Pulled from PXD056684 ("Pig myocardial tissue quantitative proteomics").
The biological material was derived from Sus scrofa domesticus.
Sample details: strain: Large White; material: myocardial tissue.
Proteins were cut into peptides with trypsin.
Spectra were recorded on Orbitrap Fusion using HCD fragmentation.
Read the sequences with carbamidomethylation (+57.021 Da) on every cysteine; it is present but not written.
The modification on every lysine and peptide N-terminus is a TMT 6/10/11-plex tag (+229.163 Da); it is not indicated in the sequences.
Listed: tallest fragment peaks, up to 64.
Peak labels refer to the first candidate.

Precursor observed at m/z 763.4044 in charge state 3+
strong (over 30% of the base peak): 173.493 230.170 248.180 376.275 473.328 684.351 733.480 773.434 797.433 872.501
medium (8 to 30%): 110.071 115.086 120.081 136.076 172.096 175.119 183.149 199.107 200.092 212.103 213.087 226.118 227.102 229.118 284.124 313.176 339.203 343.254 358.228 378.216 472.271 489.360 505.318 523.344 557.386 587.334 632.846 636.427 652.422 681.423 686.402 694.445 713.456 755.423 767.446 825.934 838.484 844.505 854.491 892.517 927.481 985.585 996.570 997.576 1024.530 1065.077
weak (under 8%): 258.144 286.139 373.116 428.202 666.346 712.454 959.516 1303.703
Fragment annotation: imm(Y) at 136.076, cleaved tag at 230.170, internal-IPQ at 339.203, b1 at 358.228, internal-PCD at 373.116, y1 at 376.275, b2 at 472.271, y2 at 489.360, y3 at 652.422, b4-18 at 666.346, b4 at 684.351, y4 at 767.446, b5 at 797.433, y5 at 927.481, y6 at 1024.530
Proposed peptides: {"QNPDIPQLEPCDYLK": 0.99}
Formula: C96[13C]8H164N22[15N]2O31S | Calculated monoisotopic mass: 2287.1924 Da | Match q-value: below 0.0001 | Observed mass: 2287.191 Da | Residues whose order the peaks leave open: P3-D4, P6-E9
Likely also present: QTQVSVLPEGGETPLFK, charge 3, m/z 763.43; its peaks: y2 at 523.344, b3 at 587.334, y3 at 636.427, b4 at 686.402, y4 at 733.480, b5 at 773.434, b6 at 872.501, b7 at 985.585, y10 at 1303.703